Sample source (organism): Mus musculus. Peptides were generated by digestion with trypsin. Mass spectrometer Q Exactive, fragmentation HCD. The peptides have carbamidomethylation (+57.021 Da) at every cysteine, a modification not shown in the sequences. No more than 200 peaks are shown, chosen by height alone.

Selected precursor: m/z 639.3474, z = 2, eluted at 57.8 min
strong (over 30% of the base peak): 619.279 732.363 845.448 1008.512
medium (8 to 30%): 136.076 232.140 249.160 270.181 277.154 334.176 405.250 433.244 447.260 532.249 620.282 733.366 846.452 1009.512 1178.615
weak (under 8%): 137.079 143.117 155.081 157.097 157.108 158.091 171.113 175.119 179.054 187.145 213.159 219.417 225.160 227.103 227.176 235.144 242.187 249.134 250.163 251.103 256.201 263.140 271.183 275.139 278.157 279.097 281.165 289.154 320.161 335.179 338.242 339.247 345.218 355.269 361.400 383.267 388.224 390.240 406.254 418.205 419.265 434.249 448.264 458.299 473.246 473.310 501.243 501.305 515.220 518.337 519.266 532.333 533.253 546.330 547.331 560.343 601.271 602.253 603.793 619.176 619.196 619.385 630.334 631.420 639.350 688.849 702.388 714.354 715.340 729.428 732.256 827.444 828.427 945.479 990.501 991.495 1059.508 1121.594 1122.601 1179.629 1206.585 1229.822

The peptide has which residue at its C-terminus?
Arginine, symbol R.

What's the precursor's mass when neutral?
The m/z less the proton mass (1.00728), all multiplied by 2, is 1276.680 Da.

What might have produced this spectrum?
VGIYILSNGEGR
Chance of being right: 0.99
Close rivals: n/a

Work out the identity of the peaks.
y1+ +R at 175.119, y2+ +G at 232.140, y4+ +GE at 418.205, y5+ +N at 532.249, y6+ +S at 619.279, y7+ +L at 732.363, y8+ +I at 845.448, y9+ +Y at 1008.512, y10+ +I at 1121.594, y11+ +G at 1178.615, b2+ +VG at 157.097, b3+ +I at 270.181, b4+ +Y at 433.244, b5+ +I at 546.330, y1-H2O+ at 157.108, y1-NH3+ at 158.091, y5-NH3+ at 515.220, y6-H2O+ at 601.271, y6-NH3+ at 602.253, y7-H2O+ at 714.354, y7-NH3+ at 715.340, y8-H2O+ at 827.444, y8-NH3+ at 828.427, y9-H2O+ at 990.501, a3+ at 242.187, a4+ at 405.250, a5+ at 518.337, parent++ at 639.350, int GI-CO at 143.117, int GI at 171.113, int IL at 227.176, int IY-CO at 249.160, int IY at 277.154, int GIY at 334.176, int IYI at 390.240, int GIYI at 447.260, imm(Y) at 136.076, imm(Y) 13C at 137.079, int IY-CO 13C at 250.163, b3+ 13C at 271.183, int IY 13C at 278.157, int GIY 13C at 335.179, a4+ 13C at 406.254, b4+ 13C at 434.249, int GIYI 13C at 448.264, y5+ 13C at 533.253, b5+ 13C at 547.331, y6+ 13C at 620.282, y7+ 13C at 733.366, y8+ 13C at 846.452, y9+ 13C at 1009.512, y10+ 13C at 1122.601